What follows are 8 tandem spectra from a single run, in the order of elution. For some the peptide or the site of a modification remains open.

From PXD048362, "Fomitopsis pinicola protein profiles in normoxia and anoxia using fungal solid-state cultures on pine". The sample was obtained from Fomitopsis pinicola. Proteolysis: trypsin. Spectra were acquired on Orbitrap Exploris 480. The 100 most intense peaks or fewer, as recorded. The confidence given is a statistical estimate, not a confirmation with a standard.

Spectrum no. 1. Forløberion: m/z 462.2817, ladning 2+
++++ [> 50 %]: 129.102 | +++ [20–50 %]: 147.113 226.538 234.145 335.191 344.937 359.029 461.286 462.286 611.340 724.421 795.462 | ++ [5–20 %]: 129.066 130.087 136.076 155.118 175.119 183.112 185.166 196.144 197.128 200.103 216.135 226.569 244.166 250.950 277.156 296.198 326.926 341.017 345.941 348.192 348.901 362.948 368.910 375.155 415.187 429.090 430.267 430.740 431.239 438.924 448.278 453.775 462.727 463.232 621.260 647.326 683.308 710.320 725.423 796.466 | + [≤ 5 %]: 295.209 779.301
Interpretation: KALYLTSK - confident
Ions assigned: 147.113 y1 +K, 234.145 y2 +S, 335.191 y3 +T, 448.278 y4 +L, 611.340 y5 +Y, 724.421 y6 +L, 795.462 y7 +A, 129.102 y1-H2O, 130.087 y1-NH3, 216.135 y2-H2O, 430.267 y4-H2O, 183.112 b2-NH3, 295.209 b3-H2O, 296.198 b3-NH3, 348.192 int ALY, 136.076 imm. Y, 725.423 y6 13C, 796.466 y7 13C

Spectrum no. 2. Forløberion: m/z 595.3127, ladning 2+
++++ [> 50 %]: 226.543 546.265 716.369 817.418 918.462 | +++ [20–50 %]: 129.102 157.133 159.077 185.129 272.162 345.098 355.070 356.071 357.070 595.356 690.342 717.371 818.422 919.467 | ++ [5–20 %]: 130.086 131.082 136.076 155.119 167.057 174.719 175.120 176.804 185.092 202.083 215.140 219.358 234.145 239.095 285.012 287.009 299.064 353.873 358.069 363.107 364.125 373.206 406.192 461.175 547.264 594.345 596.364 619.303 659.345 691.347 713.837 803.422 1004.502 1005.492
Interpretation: SALTTGIGANER - confident
Ions assigned: 175.120 y1 +R, 546.265 y5, 659.345 y6 +I, 716.369 y7 +G, 817.418 y8 +T, 918.462 y9 +T, 159.077 b2 +SA, 272.162 b3 +L, 373.206 b4 +T, 131.082 a2, 547.264 y5 13C, 717.371 y7 13C, 818.422 y8 13C, 919.467 y9 13C

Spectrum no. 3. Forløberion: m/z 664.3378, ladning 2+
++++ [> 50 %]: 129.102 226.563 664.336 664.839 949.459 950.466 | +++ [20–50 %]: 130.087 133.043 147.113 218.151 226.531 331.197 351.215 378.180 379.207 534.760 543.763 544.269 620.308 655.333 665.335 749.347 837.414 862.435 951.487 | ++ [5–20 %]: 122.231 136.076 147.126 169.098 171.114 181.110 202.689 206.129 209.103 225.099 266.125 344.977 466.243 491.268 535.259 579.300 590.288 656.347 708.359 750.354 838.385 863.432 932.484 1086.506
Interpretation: LGAHSIEELC[Carbamidomethyl]AK - confident
Ions assigned: 147.113 y1 +K, 218.151 y2 +A, 378.180 y3 +C[Carbamidomethyl], 491.268 y4 +L, 620.308 y5 +E, 749.347 y6 +E, 862.435 y7 +I, 949.459 y8 +S, 1086.506 y9 +H, 543.763 y9++, 171.114 b2 +LG, 379.207 b4 +AH, 466.243 b5 +S, 708.359 b7 +IE, 837.414 b8 +E, 129.102 y1-H2O, 130.087 y1-NH3, 534.760 y9-H2O++, 932.484 b9-H2O, 351.215 a4, 655.333 parent-H2O++, 664.336 parent++, 181.110 int AH-CO, 209.103 int AH, 225.099 int HS, 266.125 int GAH, 133.043 imm. C(cam), 535.259 y9-H2O++ 13C, 544.269 y9++ 13C, 664.839 parent++ 13C, 665.335 parent++ 13C2, 750.354 y6 13C, 863.432 y7 13C, 950.466 y8 13C

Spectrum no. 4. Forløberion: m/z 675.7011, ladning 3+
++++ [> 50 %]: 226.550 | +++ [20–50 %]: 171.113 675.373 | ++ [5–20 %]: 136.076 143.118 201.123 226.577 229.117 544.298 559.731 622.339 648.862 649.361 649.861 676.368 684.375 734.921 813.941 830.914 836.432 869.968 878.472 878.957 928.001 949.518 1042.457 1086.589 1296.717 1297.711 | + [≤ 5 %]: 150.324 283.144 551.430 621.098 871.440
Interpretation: AVVESATAPLHIVDNHPVR - confident
Ions assigned: 622.339 y5, 836.432 y7 +VD, 949.518 y8 +I, 1086.589 y9 +H, 1296.717 y11 +PL, 648.862 y11++, 684.375 y12++ +A, 813.941 y15++ +SAT, 878.472 y16++ +E, 928.001 y17++ +V, 171.113 b2 +AV, 143.118 a2, 649.361 y11++ 13C, 649.861 y11++ 13C2, 1297.711 y11 13C

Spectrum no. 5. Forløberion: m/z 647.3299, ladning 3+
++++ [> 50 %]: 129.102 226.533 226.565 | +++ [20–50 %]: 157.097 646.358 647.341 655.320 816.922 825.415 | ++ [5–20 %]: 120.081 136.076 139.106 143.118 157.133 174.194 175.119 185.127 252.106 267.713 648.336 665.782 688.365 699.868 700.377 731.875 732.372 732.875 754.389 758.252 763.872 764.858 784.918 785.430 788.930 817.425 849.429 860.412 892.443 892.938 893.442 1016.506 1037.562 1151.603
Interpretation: unidentified

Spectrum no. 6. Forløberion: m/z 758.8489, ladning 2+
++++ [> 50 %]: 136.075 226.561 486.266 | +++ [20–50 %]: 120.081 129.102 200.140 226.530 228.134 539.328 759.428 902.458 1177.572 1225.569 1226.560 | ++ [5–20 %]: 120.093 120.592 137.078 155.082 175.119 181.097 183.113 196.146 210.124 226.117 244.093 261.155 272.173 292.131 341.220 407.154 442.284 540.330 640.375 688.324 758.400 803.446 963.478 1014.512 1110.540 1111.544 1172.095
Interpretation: YQN[Deamidated]FC[Carbamidomethyl]YSPAIPR - probable
Ions assigned: 175.119 y1 +R, 272.173 y2 +P, 640.375 y6, 803.446 y7 +Y, 963.478 y8 +C[Carbamidomethyl], 1110.540 y9 +F, 1225.569 y10 +N[Deamidated], 292.131 b2 +YQ, 407.154 b3 +N[Deamidated], 120.081 imm. F, 136.075 imm. Y, 137.078 imm. Y 13C, 1111.544 y9 13C

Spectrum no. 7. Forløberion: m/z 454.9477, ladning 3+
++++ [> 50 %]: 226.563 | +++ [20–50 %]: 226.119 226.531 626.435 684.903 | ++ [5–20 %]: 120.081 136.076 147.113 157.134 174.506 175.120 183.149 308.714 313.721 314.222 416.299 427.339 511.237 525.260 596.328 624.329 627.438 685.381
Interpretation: PQMPGLIPLIKR - confident
Ions assigned: 175.120 y1 +R, 416.299 y3 +IK, 626.435 y5 +PL, 313.721 y5++, 226.119 b2 +PQ, 511.237 b5 +MPG, 314.222 y5++ 13C, 627.438 y5 13C

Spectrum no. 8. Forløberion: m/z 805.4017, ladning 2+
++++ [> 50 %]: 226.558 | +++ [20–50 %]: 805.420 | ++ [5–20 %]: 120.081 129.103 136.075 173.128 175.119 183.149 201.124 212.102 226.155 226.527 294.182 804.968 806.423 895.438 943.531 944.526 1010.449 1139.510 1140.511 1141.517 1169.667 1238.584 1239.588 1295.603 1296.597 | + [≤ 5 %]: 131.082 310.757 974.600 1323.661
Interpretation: SLIGVEDTDMYPIR at M+1 - confident
Ions assigned: 175.119 y1 +R, 895.438 y7, 1010.449 y8 +D, 1139.510 y9 +E, 1238.584 y10 +V, 1295.603 y11 +G, 201.124 b2 +SL, 173.128 a2, 136.075 imm. Y, 1140.511 y9 13C, 1141.517 y9 13C2, 1239.588 y10 13C, 1296.597 y11 13C